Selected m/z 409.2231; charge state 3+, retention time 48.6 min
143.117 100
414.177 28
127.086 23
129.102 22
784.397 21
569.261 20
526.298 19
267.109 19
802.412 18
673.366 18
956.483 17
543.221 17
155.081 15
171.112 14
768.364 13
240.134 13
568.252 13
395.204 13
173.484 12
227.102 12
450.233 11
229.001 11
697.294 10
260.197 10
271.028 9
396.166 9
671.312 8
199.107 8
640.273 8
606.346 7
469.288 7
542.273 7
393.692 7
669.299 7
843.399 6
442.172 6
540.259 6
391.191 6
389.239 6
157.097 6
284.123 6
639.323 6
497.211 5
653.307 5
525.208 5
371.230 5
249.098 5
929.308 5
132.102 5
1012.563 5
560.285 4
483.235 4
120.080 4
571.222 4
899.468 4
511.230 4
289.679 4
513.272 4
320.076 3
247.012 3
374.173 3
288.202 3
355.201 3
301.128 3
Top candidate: GLVGPEFHEKL [99%]
Theoretical neutral mass: 1224.6503 Da
Mass error: -2.3 ppm
Share of listed intensity explained: 52%
Bonds covered: 9 of 10
Organism: Homo sapiens
Neutral mass: 1224.647 Da
Residues whose order the peaks leave open: G1-L2
Fragment ions: [(132.102, "y1"), (260.197, "y2"), (389.239, "y3"), (526.298, "y4"), (673.366, "y5"), (802.412, "y6"), (899.468, "y7"), (450.233, "y7 2+"), (956.483, "y8"), (171.112, "b2"), (371.230, "y3-H2O"), (784.397, "y6-H2O"), (143.117, "a2"), (284.123, "internal-GPE"), (374.173, "internal-PEF"), (395.204, "internal-HEK"), (396.166, "internal-EFH-H2O"), (414.177, "internal-EFH"), (511.230, "internal-PEFH"), (542.273, "internal-FHEK"), (543.221, "internal-EFHE"), (640.273, "internal-PEFHE"), (768.364, "internal-PEFHEK"), (120.080, "immonium F")]

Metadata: The biological material was derived from Homo sapiens. Sample details: run type: fraction series; strain: SK-N-MC expressing HLA-A*02:01; material: cells; health: Ewing sarcoma; treatment: untreated; extract: HLA class I peptides (bb7.2 immunoprecipitation); fraction: 10. The analysis was done without digesting the sample with a protease. Instrument used: Orbitrap Fusion.